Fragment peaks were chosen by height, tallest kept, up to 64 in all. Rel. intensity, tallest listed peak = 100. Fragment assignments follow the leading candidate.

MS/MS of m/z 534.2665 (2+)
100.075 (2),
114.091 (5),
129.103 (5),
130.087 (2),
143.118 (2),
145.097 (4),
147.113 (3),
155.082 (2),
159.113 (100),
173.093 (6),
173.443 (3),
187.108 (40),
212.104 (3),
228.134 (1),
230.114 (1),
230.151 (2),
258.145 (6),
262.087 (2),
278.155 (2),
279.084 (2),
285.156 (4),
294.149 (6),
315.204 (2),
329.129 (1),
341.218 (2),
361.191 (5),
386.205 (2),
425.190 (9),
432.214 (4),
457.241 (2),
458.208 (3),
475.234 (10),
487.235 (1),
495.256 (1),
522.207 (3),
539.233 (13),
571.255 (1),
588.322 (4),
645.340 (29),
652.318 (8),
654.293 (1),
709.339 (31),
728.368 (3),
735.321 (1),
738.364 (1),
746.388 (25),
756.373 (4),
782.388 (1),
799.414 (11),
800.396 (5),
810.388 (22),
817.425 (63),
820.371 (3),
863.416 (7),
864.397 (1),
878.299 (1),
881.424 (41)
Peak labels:
- y1 +K, 147.113
- y2 +M(+15.99), 294.149
- y3 +M, 425.190
- y4 +N, 539.233
- y5 +L, 652.318
- y6 +G, 709.339
- y7 +T, 810.388
- y8 +A, 881.424
- b2 +SV, 187.108
- b3 +A, 258.145
- y1-H2O, 129.103
- y1-NH3, 130.087
- y3-CH4SO, 361.191
- y4-CH4SO, 475.234
- y4-NH3, 522.207
- y5-CH4SO, 588.322
- y6-CH4SO, 645.340
- y7-CH4SO, 746.388
- y8-CH4SO, 817.425
- y8-H2O, 863.416
- y8-NH3, 864.397
- y8-H2O(2+), 432.214
- b8-H2O, 756.373
- a2, 159.113
- a3, 230.151
- internal AT-CO, 145.097
- internal AT-H2O, 155.082
- internal AT, 173.093
- internal ATG-H2O, 212.104
- internal LN, 228.134
- internal ATG, 230.114
- internal MM(+15.99), 279.084
- internal GLN, 285.156
- internal TGLN, 386.205
ID: SVATGLNMM(+15.99)K - good or SVATGLNM(+15.99)MK - speculative
The peaks do not settle the modification site.
Molecular formula: C43H78N12O15S2
Theoretical neutral mass: 1066.5151 Da
Precursor mass error: +3.1 ppm
Matched intensity: 89%
Measured neutral mass: 1066.518 Da

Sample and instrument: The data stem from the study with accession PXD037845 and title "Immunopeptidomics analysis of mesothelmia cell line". Material from Homo sapiens was analysed. The samples were not digested with a protease. Acquisition instrument: Orbitrap Fusion.